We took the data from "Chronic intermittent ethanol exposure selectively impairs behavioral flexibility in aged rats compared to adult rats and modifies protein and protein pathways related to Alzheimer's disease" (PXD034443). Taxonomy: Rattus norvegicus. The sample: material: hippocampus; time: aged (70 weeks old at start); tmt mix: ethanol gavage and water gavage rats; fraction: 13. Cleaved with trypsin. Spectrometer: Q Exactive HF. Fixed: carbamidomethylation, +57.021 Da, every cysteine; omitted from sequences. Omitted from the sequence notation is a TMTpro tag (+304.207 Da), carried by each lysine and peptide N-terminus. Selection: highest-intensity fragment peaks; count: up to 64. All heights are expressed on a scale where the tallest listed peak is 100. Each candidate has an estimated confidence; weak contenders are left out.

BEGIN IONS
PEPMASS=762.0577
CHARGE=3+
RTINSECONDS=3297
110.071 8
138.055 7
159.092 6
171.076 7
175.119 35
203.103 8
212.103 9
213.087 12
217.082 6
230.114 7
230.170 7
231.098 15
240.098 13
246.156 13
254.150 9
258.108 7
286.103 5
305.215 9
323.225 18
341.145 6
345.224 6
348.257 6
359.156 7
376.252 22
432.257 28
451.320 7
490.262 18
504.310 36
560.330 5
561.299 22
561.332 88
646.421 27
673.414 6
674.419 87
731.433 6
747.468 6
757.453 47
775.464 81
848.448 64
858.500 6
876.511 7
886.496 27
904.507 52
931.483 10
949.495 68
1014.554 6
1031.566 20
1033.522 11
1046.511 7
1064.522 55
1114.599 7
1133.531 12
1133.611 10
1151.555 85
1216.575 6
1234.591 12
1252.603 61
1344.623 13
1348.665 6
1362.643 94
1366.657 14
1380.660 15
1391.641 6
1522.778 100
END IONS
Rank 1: AQGLTEQTSDTSSLESVAR 0.99
Theoretical neutral mass: 2283.1515 Da
Precursor error: -0.1 ppm
Share of listed intensity explained: 79%
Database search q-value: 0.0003
From protein: Nuclear transcription factor, X-box binding 1 (Nfx1, A0ABK0M1C8)
Measured neutral mass: 2283.151 Da
Ion assignments: 175.119 = y1 +R, 246.156 = y2 +A, 345.224 = y3 +V, 432.257 = y4 +S, 561.299 = y5 +E, 848.448 = y8 +SSL, 949.495 = y9 +T, 1064.522 = y10 +D, 1151.555 = y11 +S, 1252.603 = y12 +T, 1380.660 = y13 +Q, 376.252 = b1 +A, 504.310 = b2 +Q, 561.332 = b3 +G, 674.419 = b4 +L, 775.464 = b5 +T, 904.507 = b6 +E, 1133.611 = b8 +QT, 931.483 = y9-H2O, 1046.511 = y10-H2O, 1234.591 = y12-H2O, 1362.643 = y13-H2O, 757.453 = b5-H2O, 886.496 = b6-H2O, 1014.554 = b7-H2O, 348.257 = a1, 646.421 = a4, 747.468 = a5, 876.511 = a6, 203.103 = internal TE-CO, 212.103 = internal QT-H2O, 213.087 = internal TE-H2O, 217.082 = internal DT, 230.114 = internal QT, 231.098 = internal TE, 240.098 = internal EQ-H2O, 258.108 = internal EQ, 341.145 = internal TEQ-H2O, 359.156 = internal TEQ, 305.215 = intact tag